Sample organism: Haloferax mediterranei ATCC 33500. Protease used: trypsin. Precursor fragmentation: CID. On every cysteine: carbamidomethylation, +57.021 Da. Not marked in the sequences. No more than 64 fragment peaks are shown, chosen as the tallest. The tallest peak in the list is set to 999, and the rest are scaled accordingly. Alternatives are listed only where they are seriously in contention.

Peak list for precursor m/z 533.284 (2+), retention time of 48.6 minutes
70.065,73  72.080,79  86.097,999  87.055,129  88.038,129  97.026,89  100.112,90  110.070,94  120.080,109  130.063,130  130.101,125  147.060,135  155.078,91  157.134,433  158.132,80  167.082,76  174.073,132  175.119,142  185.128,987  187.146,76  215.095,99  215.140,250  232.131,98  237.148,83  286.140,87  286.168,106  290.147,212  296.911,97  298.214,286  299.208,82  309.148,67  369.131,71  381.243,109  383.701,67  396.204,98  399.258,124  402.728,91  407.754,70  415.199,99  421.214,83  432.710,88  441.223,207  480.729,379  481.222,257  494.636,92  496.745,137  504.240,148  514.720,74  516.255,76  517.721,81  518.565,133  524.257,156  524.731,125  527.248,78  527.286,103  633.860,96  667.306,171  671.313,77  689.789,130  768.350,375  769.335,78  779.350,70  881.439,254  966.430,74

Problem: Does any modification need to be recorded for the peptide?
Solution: No modifications to list.

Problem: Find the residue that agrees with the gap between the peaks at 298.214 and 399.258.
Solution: A gap of 101.044 fits threonine (T), residue mass 101.048.

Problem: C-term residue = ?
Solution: Arginine (R)

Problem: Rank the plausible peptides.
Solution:
#1 AILTYVDDR (almost certain)

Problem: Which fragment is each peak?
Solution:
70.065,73 [none]  72.080,79 [imm. V]  86.097,999 [imm. L/I]  87.055,129 [none]  88.038,129 [none]  97.026,89 [none]  100.112,90 [none]  110.070,94 [none]  120.080,109 [none]  130.063,130 [none]  130.101,125 [none]  147.060,135 [none]  155.078,91 [none]  157.134,433 [a2]  158.132,80 [none]  167.082,76 [none]  174.073,132 [none]  175.119,142 [y1]  185.128,987 [b2]  187.146,76 [int. LT-CO]  215.095,99 [none]  215.140,250 [int. LT]  232.131,98 [none]  237.148,83 [none]  286.140,87 [none]  286.168,106 [none]  290.147,212 [y2]  296.911,97 [none]  298.214,286 [b3]  299.208,82 [none]  309.148,67 [none]  369.131,71 [none]  381.243,109 [b4-H2O]  383.701,67 [none]  396.204,98 [none]  399.258,124 [b4]  402.728,91 [none]  407.754,70 [none]  415.199,99 [none]  421.214,83 [none]  432.710,88 [y7-NH3^2]  441.223,207 [y7^2]  480.729,379 [none]  481.222,257 [none]  494.636,92 [none]  496.745,137 [none]  504.240,148 [y4]  514.720,74 [none]  516.255,76 [none]  517.721,81 [none]  518.565,133 [none]  524.257,156 [none]  524.731,125 [none]  527.248,78 [none]  527.286,103 [none]  633.860,96 [none]  667.306,171 [y5]  671.313,77 [none]  689.789,130 [none]  768.350,375 [y6]  769.335,78 [none]  779.350,70 [none]  881.439,254 [y7]  966.430,74 [none]

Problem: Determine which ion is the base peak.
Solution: m/z 86.097 corresponds to imm. L/I, i.e. the immonium ion of leucine or isoleucine.

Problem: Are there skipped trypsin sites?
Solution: Zero missed sites.